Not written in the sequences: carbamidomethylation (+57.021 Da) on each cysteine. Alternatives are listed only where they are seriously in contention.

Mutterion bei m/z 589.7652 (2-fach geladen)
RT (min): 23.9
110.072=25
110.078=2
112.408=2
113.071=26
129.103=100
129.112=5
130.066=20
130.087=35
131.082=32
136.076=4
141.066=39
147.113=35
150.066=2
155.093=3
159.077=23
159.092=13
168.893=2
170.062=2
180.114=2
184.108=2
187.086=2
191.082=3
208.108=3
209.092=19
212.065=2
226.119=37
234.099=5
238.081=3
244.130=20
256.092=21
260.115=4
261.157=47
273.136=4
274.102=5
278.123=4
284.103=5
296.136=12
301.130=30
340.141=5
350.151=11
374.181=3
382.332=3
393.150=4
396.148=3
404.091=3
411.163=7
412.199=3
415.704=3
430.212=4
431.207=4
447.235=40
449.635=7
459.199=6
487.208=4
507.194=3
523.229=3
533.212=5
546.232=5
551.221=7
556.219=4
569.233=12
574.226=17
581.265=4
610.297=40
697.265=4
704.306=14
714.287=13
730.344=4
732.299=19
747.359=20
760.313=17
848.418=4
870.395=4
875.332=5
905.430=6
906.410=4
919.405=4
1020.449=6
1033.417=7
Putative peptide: GTDGTHYWNK
Estimated probability: 99%
Modified residues: none
Calculated monoisotopic mass: 1177.5152 Da
Intensity explained: 71%
From protein: Dihydropyrimidinase (DPYS, Q14117)
Protein positions: 278-287
Precursor neutral mass: 1177.516 Da
What each peak is: 129.103 [y1-H2O] | 261.157 [y2] | 610.297 [y4] | 447.235 [y3] | 141.066 [b2-H2O] | 130.087 [y1-NH3] | 147.113 [y1] | 131.082 [a2] | 301.130 [int. HY] | 110.072 [imm(H)] | 159.077 [b2] | 256.092 [b3-H2O] | 244.130 [y2-NH3] | 747.359 [y5] | 732.299 [b7] | 704.306 [a7] | 714.287 [b7-H2O] | 159.092 [imm(W)] | 569.233 [b6] | 296.136 [int. GTH] | 350.151 [int. YW] | 551.221 [b6-H2O] | 411.163 [int. DGTH] | 459.199 [int. GTHY] | 905.430 [y7] | 1020.449 [y8] | 274.102 [b3] | 136.076 [imm(Y)] | 848.418 [y6] | 430.212 [y3-NH3] | 273.136 [int. HY-CO] | 278.123 [int. GTH-H2O] | 487.208 [int. HYW] | 374.181 [y5++] | 415.704 [y6-H2O++]

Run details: Taxonomy: Homo sapiens. The experiment used HCD for fragmentation.